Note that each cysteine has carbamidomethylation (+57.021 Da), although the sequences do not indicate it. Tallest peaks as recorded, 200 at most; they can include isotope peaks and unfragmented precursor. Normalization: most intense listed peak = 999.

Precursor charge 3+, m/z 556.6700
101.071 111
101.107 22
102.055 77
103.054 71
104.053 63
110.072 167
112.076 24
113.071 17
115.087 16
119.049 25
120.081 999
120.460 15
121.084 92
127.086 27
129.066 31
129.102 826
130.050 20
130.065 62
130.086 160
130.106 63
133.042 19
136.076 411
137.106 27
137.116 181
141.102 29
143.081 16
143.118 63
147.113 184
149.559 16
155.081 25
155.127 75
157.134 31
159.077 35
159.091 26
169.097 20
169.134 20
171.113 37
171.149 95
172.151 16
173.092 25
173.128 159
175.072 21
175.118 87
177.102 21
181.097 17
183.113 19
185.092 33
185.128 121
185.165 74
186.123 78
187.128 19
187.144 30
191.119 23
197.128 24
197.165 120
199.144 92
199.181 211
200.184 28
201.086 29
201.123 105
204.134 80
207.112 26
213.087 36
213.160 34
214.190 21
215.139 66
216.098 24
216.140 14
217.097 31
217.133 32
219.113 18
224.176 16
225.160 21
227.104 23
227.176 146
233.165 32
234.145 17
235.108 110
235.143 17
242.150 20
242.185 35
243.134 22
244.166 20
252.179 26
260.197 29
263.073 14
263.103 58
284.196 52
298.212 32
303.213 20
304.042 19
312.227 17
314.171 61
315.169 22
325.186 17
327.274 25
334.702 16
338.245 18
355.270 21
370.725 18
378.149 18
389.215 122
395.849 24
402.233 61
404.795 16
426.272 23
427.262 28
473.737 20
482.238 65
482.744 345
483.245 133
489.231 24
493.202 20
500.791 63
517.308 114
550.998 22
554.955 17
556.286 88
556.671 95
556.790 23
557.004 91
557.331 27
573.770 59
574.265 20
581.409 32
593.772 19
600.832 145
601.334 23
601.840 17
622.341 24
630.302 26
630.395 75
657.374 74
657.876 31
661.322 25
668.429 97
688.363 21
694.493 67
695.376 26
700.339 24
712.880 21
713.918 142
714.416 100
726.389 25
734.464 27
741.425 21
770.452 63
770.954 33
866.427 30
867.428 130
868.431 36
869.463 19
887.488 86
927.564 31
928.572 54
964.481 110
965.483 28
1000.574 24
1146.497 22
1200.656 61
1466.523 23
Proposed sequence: KILLAELEQLKGQGK, probability 90%
Modified residues: none | Elemental formula: C75H134N20O22 | Bonds covered: 11 of 14 | Neutral mass: 1666.988 Da | Residues the ladder does not order: A5-E6, E8-Q9, G12-Q13
Fragment annotation:
* 101.071 = Q immonium
* 101.107 = a1
* 102.055 = E immonium
* 129.102 = y1-H2O
* 130.086 = y1-NH3
* 147.113 = y1
* 169.134 = b3-H2O(2+)
* 186.123 = y2-H2O
* 187.128 = y2-H2O iso1
* 204.134 = y2
* 214.190 = a2
* 224.176 = b2-H2O
* 225.160 = b2-NH3
* 242.185 = b2
* 315.169 = y3-NH3
* 327.274 = a3
* 338.245 = b3-NH3
* 355.270 = b3
* 389.215 = y4
* 500.791 = y9(2+)
* 517.308 = y5
* 550.998 = precursor-NH3(3+)
* 556.671 = precursor(3+)
* 557.004 = precursor(3+) iso1
* 600.832 = y11(2+)
* 601.334 = y11(2+) iso1
* 601.840 = y11(2+) iso2
* 630.395 = y6
* 657.374 = y12(2+)
* 657.876 = y12(2+) iso1
* 668.429 = b6
* 713.918 = y13(2+)
* 714.416 = y13(2+) iso1
* 741.425 = y7-NH3
* 770.452 = y14(2+)
* 770.954 = y14(2+) iso1
* 887.488 = y8
* 1000.574 = y9
* 1200.656 = y11

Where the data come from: Sample from Homo sapiens. Sample conditions: material: formalin-fixed paraffin-embedded tumor tissue; clinical group: diffuse large B-cell lymphoma; mixed: patient tumor and super-SILAC cell line standard; extract: tryptic peptides, strong anion exchange fractionation. Fragmentation type: HCD.